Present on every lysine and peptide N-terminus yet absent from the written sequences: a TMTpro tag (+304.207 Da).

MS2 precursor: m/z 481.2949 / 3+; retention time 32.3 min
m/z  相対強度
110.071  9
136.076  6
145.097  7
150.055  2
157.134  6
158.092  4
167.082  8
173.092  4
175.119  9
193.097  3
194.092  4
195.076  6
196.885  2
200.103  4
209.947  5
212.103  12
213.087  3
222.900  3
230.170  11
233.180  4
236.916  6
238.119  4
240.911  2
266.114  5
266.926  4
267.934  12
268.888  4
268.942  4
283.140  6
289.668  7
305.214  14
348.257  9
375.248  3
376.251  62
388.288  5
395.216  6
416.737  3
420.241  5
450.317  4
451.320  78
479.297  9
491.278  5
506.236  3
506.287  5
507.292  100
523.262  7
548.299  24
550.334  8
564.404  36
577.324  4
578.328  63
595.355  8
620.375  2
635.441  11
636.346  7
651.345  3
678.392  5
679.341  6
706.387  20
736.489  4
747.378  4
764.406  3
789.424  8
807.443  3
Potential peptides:
#1 AMAQTAIK: 0.99
Molecular formula: C51[13C]14H114N12[15N]4O17S; Precursor error: +0.6 ppm; Intensity explained: 63%; Bond coverage: 7 of 7; Neutral mass: 1440.863 Da
Annotated peaks:
451.32 y1 +K
564.40 y2 +I
635.44 y3 +A
736.49 y4 +T
376.25 b1 +A
507.29 b2 +M
578.33 b3 +A
706.39 b4 +Q
789.42 b5-H2O
348.26 a1
479.30 a2
550.33 a3
678.39 a4
145.10 internal TA-CO
173.09 internal TA
200.10 internal AQ
305.21 intact tag

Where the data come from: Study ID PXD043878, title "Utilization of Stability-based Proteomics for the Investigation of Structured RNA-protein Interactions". Species sampled: Homo sapiens. LNCaP nuclear lysates treated with RNA ligands; SPROX, TPP or triple helix pulldown; iFASP digestion, TMT 16-plex labelling, offline C18 cleanup; LC-MS/MS on Orbitrap Exploris 480. The sample: strain: LNCaP; material: nuclear lysate. The sample was digested using trypsin. Instrument = Orbitrap Exploris 480; fragmentation = HCD.